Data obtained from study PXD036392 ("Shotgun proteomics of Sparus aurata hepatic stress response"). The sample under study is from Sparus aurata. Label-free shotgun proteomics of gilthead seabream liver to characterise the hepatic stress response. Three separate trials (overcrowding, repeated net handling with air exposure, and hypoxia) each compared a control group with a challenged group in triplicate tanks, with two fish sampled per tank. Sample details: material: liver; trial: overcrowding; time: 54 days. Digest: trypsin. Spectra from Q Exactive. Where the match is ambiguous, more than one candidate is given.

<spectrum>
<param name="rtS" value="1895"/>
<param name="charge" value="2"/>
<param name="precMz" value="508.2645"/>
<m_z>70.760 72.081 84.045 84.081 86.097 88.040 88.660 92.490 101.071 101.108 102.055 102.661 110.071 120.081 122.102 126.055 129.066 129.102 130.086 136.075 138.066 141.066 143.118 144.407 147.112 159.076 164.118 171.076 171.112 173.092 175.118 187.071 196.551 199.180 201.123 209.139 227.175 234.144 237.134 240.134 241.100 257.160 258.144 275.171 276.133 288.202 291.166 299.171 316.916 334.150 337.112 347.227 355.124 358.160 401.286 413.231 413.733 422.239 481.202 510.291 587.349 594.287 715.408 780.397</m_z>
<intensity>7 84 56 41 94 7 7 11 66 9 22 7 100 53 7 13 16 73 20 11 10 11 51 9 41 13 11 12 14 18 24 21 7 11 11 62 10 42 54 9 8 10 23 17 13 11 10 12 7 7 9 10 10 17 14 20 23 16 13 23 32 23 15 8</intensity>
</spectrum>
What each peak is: y1 +K = 147.11, y2 +Q = 275.17, y3 +F = 422.24, b2 +HV = 237.13, b4 +DE = 481.20, b5 +L = 594.29, y1-H2O = 129.10, y1-NH3 = 130.09, y2-H2O = 257.16, y2-NH3 = 258.14, b3-H2O = 334.15, a2 = 209.14, int(FQ) = 276.13, int(DEL) = 358.16, immonium V = 72.08, immonium E-H2O = 84.05, immonium K-NH3 = 84.08, immonium L/I = 86.10, immonium D = 88.04, immonium Q = 101.07, immonium K = 101.11, immonium E = 102.06, immonium H = 110.07, immonium F = 120.08
Best candidate: HVDELFQK
Match confidence: very strong
Monoisotopic mass: 1014.5134 Da; Mass error: +1.0 ppm; Intensity explained: 62%; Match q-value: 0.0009; Observed mass: 1014.514 Da